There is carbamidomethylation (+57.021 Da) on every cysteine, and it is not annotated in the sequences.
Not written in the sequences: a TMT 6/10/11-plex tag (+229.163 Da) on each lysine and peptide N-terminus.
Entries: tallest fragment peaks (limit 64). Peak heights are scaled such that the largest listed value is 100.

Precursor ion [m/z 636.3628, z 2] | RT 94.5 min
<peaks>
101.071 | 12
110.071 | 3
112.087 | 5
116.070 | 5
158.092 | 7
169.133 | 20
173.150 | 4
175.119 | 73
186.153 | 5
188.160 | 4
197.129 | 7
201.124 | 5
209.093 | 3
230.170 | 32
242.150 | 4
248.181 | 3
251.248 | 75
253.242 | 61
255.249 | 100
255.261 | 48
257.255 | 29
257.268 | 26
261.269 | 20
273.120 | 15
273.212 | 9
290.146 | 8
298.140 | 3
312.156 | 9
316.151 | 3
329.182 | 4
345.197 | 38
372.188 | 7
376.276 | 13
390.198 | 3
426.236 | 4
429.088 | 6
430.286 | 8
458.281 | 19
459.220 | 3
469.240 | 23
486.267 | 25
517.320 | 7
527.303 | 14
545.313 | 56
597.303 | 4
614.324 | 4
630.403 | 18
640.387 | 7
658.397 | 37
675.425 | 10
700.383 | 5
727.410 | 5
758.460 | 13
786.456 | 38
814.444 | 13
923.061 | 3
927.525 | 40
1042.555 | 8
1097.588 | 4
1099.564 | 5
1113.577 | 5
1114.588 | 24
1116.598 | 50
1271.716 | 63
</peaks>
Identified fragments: 175.119 is y1 +R, 290.146 is y2 +D, 486.267 is y4 +PV, 614.324 is y5 +Q, 727.410 is y6 +L, 814.444 is y7 +S, 927.525 is y8 +L, 345.197 is b1 +D, 458.281 is b2 +L, 545.313 is b3 +S, 658.397 is b4 +L, 786.456 is b5 +Q, 158.092 is y1-NH3, 273.120 is y2-NH3, 372.188 is y3-NH3, 469.240 is y4-NH3, 597.303 is y5-NH3, 527.303 is b3-H2O, 640.387 is b4-H2O, 430.286 is a2, 517.320 is a3, 630.403 is a4, 758.460 is a5, 1271.716 is precursor, 312.156 is internal PVD, 329.182 is internal SLQ, 426.236 is internal SLQP, 101.071 is imm(Q), 112.087 is imm(R-NH3), 230.170 is intact tag
Plausible peptides:
1) DLSLQPVDR [99%]
Formula: C52[13C]4H95N14[15N]O18; Calculated monoisotopic mass: 1270.7084 Da; Mass error: +2.1 ppm; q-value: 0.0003; Source protein: Aminopeptidase (A0A3Q2E5U5); Residues: 622-630; Species: Cyprinodon variegatus; Residues the ladder does not order: P6-V7

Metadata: The sample derives from Cyprinodon variegatus. Conditions of this sample: run type: fraction series; material: liver; sex: male; TMT mix: 5 ethinyl estradiol 100 ng/L pools and 5 solvent control (DMSO) pools; time: 7 days exposure. The enzyme used for digestion was trypsin. The mass spectrometer used for acquisition was LTQ Orbitrap Elite.